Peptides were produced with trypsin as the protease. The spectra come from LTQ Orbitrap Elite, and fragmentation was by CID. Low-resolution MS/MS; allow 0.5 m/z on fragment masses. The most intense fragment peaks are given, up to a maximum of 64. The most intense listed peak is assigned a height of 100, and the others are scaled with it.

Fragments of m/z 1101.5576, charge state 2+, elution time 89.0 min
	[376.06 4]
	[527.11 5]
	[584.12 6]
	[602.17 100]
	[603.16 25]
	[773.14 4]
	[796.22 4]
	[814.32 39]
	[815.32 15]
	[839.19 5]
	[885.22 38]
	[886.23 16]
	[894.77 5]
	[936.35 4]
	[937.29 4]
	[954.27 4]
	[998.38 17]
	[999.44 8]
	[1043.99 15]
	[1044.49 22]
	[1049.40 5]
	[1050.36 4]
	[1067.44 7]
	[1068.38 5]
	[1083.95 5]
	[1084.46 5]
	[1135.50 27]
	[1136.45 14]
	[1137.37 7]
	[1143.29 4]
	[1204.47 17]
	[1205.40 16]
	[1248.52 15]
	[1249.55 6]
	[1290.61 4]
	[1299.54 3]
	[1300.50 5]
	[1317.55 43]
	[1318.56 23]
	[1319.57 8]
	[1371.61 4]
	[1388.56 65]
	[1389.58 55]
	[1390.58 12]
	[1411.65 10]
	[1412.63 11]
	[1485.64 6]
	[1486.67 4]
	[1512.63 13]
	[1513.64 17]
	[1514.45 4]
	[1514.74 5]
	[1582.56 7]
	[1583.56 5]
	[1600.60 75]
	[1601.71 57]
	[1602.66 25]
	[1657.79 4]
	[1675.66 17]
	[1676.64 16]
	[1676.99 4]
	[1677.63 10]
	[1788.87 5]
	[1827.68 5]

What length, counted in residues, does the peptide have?
19 residues long.

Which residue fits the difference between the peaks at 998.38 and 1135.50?
The gap amounts to 137.12; the matching residue is histidine (H) at residue mass 137.06.

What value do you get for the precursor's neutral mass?
2201.101 Da, the result of (m/z minus 1.00728) times 2.

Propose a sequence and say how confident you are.
1. DGQLLYTYLHLAPDPEQTK (99%)

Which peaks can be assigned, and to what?
376.06 y3, 527.11 b5, 584.12 y5-H2O, 602.17 y5, 603.16 y5 isotope, 773.14 b7-H2O, 796.22 y7-H2O, 814.32 y7, 815.32 y7 isotope, 885.22 y8, 886.23 y8 isotope, 894.77 y15^2, 936.35 b8-H2O, 937.29 b8-NH3, 954.27 b8, 998.38 y9, 999.44 y9 isotope, 1044.49 y18^2, 1049.40 b9-H2O, 1067.44 b9, 1068.38 b9 isotope, 1135.50 y10, 1136.45 y10 isotope, 1204.47 b10, 1248.52 y11, 1249.55 y11 isotope, 1299.54 b11-H2O, 1300.50 b11-NH3, 1317.55 b11, 1318.56 b11 isotope, 1371.61 b12-NH3, 1388.56 b12, 1389.58 b12 isotope, 1411.65 y12, 1412.63 y12 isotope, 1485.64 b13, 1486.67 b13 isotope, 1512.63 y13, 1582.56 b14-H2O, 1600.60 b14, 1601.71 b14 isotope, 1657.79 y14-H2O, 1675.66 y14, 1676.64 y14 isotope, 1788.87 y15

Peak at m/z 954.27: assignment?
m/z 954.27 is assigned as b8, that is, the first 8 residues (DGQLLYTY), charge 1+.